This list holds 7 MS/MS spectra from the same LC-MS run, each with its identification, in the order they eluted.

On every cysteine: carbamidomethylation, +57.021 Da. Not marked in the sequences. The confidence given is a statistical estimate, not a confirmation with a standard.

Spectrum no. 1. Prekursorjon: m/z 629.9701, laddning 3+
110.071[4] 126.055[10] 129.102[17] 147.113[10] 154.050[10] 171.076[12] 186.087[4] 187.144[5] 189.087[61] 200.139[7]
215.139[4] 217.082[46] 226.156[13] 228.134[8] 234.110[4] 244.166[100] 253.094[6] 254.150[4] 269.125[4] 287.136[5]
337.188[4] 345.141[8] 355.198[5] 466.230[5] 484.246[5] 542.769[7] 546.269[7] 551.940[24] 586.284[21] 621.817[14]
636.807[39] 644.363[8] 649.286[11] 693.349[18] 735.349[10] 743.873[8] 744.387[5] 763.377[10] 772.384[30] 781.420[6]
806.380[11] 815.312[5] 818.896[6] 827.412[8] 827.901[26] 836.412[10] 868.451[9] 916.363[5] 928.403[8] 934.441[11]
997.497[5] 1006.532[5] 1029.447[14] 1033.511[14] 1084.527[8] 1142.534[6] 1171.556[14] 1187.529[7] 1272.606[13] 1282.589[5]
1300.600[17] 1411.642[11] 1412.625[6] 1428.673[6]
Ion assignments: 110.07 is imm(H); 129.10 is y(1)-18; 147.11 is y(1); 186.09 is QG internal; 187.14 is TL-28 internal; 189.09 is a(2); 215.14 is TL internal; 217.08 is b(2); 226.16 is y(2)-18; 244.17 is y(2); 269.13 is QGT-18 internal; 287.14 is QGT internal; 345.14 is b(3); 542.77 is y(10)^2; 586.28 is y(11)^2; 636.81 is y(12)^2; 644.36 is y(6); 693.35 is y(13)^2; 743.87 is y(14)^2; 763.38 is y(15)-18^2; 772.38 is y(15)^2; 781.42 is y(7); 827.41 is y(16)-18^2; 827.90 is y(16)-17^2; 836.41 is y(16)^2; 868.45 is y(8); 997.50 is y(9); 1084.53 is y(10); 1171.56 is y(11); 1272.61 is y(12)
Interpretation: SEQGTLTSSESHSEAIPK (almost certain, 99%)
Modifications: none
Calculated monoisotopic mass: 1886.8858 Da
Measured neutral mass: 1886.888 Da

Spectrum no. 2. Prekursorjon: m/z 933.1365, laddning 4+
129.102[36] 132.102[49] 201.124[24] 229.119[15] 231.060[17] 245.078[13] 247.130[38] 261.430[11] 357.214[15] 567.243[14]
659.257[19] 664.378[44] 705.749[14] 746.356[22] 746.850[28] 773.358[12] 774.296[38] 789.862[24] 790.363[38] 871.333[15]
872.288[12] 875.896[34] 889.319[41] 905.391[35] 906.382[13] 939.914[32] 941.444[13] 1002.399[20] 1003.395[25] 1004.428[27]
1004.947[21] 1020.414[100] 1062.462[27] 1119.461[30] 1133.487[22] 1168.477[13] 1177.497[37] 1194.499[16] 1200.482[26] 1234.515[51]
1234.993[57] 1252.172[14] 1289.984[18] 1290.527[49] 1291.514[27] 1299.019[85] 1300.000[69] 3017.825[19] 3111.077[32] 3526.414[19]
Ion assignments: 132.10 is y(1); 229.12 is y(2)-18; 231.06 is DD internal; 245.08 is ED internal; 247.13 is y(2); 357.21 is b(3); 567.24 is y(10)^2; 664.38 is b(6); 746.36 is b(13)^2; 789.86 is b(14)^2; 790.36 is y(7); 875.90 is b(16)^2; 905.39 is y(8); 939.91 is b(17)^2; 1002.40 is y(9)-18; 1003.40 is y(9)-17; 1004.43 is b(18)^2; 1020.41 is y(9); 1119.46 is b(20)^2; 1133.49 is y(10); 1168.48 is b(21)-17^2; 1234.52 is b(22)^2; 1290.53 is b(23)-17^2; 1299.02 is b(23)^2
Interpretation: LKDLGHPVEEEDESGDQEDDDDEIDDGDKDQDI (highly likely, 90%)
Modifications: none
Calculated monoisotopic mass: 3728.5093 Da
Measured neutral mass: 3728.517 Da

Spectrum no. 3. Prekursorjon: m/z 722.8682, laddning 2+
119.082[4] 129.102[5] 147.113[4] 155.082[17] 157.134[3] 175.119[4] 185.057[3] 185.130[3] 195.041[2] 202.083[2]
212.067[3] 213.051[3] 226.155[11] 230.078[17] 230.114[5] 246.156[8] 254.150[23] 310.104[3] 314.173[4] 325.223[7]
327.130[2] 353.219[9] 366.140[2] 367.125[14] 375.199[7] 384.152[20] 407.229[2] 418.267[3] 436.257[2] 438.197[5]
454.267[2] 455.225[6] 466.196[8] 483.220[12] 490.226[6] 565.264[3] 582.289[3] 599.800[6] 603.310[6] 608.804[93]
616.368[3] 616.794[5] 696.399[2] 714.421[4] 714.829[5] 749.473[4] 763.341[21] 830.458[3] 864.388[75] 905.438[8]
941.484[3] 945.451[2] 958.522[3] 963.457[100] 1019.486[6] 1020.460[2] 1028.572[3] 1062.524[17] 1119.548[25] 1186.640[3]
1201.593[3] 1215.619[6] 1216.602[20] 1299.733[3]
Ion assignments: 129.10 is y(1)-18; 147.11 is y(1); 230.11 is b(2); 407.23 is y(7)-17^2; 599.80 is y(10)-17^2; 616.37 is y(5); 830.46 is y(7); 941.48 is y(8)-17; 958.52 is y(8); 1215.62 is y(10)
Interpretation: TQEQQDVLENLK (highly likely, 90%)
Modifications: none
Calculated monoisotopic mass: 1443.7205 Da
Measured neutral mass: 1443.722 Da
Looks chimeric with: RLTVTSLQETGLK (2+, m/z 723.42): 418.27 is y(4); 1028.57 is b(9); 1186.64 is b(11); 1299.73 is b(12)

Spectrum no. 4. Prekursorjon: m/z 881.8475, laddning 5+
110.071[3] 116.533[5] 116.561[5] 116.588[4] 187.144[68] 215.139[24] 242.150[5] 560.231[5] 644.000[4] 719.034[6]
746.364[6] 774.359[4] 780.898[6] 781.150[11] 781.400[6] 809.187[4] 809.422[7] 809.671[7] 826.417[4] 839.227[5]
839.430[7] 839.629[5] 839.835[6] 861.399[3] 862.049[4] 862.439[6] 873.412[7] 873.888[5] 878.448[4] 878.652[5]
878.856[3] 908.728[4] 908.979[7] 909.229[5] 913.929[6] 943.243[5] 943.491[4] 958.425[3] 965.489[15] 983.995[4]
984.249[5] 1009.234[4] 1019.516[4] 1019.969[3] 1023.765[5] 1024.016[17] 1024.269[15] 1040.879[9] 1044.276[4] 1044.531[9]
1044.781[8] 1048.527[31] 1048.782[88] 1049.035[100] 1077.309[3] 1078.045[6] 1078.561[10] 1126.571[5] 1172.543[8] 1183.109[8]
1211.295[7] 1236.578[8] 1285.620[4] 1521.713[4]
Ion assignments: 110.07 is imm(H); 187.14 is y(3)^2; 215.14 is b(2); 560.23 is VCYH internal; 644.00 is y(16)^3; 719.03 is y(18)^3; 746.36 is y(12)^2; 774.36 is b(6); 878.45 is precursor-17^5; 878.65 is precursor-17^5 iso1; 878.86 is precursor-17^5 iso2; 965.49 is y(16)^2; 1040.88 is y(26)^3; 1078.05 is y(18)^2; 1078.56 is y(27)^3; 1126.57 is y(9); 1172.54 is b(10); 1183.11 is y(20)^2; 1211.30 is y(31)^3; 1285.62 is b(11)
Interpretation: TIVCYHPSVDIPYEHTKPIPQPDLLHNNEETHEQILK (highly likely, 90%)
Modifications: only the fixed ones
Calculated monoisotopic mass: 4404.1849 Da
Measured neutral mass: 4404.201 Da

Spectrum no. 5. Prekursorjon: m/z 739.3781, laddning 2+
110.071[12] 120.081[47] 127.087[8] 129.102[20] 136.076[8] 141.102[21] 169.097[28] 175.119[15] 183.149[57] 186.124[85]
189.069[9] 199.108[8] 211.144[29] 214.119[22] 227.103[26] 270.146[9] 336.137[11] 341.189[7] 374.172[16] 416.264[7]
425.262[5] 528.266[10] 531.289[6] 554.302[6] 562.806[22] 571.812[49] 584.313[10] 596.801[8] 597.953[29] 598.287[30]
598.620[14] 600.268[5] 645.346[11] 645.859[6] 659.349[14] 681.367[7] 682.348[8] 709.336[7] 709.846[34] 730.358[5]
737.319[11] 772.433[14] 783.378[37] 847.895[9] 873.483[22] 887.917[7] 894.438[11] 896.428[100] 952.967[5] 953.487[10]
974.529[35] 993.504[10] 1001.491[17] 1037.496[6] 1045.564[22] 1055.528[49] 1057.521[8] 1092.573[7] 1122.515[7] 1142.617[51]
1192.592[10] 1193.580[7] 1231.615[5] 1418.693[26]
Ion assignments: 120.08 is imm(F); 175.12 is y(1); 189.07 is b(2); 270.15 is PAT internal; 336.14 is b(3); 416.26 is y(3); 531.29 is y(4); 562.81 is y(10)-18^2; 571.81 is y(10)^2; 645.35 is y(11)^2; 659.35 is y(5); 772.43 is y(6); 873.48 is y(7); 974.53 is y(8); 1045.56 is y(9); 1142.62 is y(10)
Interpretation: MGFPATTLQDIQR (almost certain, 99%)
Modifications: none
Calculated monoisotopic mass: 1476.7395 Da
Measured neutral mass: 1476.742 Da

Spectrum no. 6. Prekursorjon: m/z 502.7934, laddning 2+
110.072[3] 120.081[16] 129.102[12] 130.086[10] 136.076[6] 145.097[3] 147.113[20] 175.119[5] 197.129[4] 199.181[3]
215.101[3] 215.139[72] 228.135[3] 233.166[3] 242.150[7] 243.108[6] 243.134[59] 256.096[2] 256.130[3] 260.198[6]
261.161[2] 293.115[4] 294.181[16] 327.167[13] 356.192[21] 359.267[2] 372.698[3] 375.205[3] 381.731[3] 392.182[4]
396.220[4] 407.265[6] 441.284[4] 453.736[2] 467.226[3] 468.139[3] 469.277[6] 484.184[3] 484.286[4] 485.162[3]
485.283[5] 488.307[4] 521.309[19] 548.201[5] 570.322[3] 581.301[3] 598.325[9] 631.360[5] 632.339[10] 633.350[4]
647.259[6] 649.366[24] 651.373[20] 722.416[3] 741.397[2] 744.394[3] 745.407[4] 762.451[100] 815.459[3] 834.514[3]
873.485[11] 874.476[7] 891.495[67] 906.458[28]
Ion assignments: 120.08 is imm(F); 129.10 is y(1)-18; 130.09 is y(1)-17; 147.11 is y(1); 215.14 is a(2); 228.14 is NI internal; 242.15 is IQ internal; 243.11 is QN internal; 243.13 is b(2); 261.16 is y(4)^2; 294.18 is y(2); 356.19 is IQN internal; 375.21 is NIF internal; 381.73 is y(6)^2; 407.27 is y(3); 469.28 is IQNI internal; 521.31 is y(4); 570.32 is a(5); 581.30 is b(5)-17; 598.33 is b(5); 632.34 is y(5)-17; 649.37 is y(5); 762.45 is y(6); 873.49 is y(7)-18; 874.48 is y(7)-17; 891.50 is y(7)
Interpretation: IEIQNIFK (almost certain, 99%)
Modifications: none
Calculated monoisotopic mass: 1003.5702 Da
Measured neutral mass: 1003.572 Da

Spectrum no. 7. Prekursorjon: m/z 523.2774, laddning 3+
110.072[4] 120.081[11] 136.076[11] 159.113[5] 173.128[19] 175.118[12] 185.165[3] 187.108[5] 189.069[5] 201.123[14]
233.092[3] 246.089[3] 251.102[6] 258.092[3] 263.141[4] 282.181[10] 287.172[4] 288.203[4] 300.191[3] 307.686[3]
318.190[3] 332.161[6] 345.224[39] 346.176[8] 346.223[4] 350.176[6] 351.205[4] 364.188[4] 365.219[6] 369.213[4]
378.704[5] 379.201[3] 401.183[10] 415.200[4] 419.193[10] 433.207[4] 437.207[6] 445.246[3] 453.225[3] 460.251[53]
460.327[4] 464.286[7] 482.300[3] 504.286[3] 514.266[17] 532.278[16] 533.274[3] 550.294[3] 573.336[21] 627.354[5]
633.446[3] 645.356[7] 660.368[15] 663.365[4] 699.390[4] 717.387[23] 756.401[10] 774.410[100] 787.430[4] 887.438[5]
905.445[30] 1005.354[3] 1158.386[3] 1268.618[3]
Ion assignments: 136.08 is imm(Y); 159.11 is SV-28 internal; 173.13 is a(2); 175.12 is y(1); 187.11 is SV internal; 189.07 is MG internal; 201.12 is b(2); 233.09 is YS-18 internal; 246.09 is MGG internal; 251.10 is YS internal; 263.14 is VY internal; 282.18 is b(3)-18; 287.17 is y(5)^2; 288.20 is y(2); 300.19 is b(3); 332.16 is SIM internal; 345.22 is y(3); 346.18 is YSI-18 internal; 364.19 is YSI internal; 378.70 is y(8)-18^2; 445.25 is b(4)-18; 453.23 is y(9)^2; 460.25 is y(4); 532.28 is b(5)-18; 573.34 is y(5); 645.36 is b(6)-18; 660.37 is y(6); 663.37 is b(6); 717.39 is y(7); 756.40 is y(8)-18; 774.41 is y(8); 887.44 is y(9)-18; 905.45 is y(9); 1268.62 is y(12)
Interpretation: ISVYSIMGGSIDGLR (almost certain, 99%)
Modifications: none
Calculated monoisotopic mass: 1566.8076 Da
Measured neutral mass: 1566.810 Da

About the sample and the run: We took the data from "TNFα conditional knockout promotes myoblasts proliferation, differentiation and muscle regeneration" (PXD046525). The sample material stems from Mus musculus. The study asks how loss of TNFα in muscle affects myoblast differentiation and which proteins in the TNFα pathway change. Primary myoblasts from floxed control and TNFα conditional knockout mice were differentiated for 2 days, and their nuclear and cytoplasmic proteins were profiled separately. Recorded for this sample: material: primary myoblasts; genotype: floxed control (Tnf flox); time: 2 days differentiation; extract: cytoplasmic protein fraction. Digestion was done with trypsin. Fragment spectra were generated by HCD and measured on Orbitrap Exploris 480.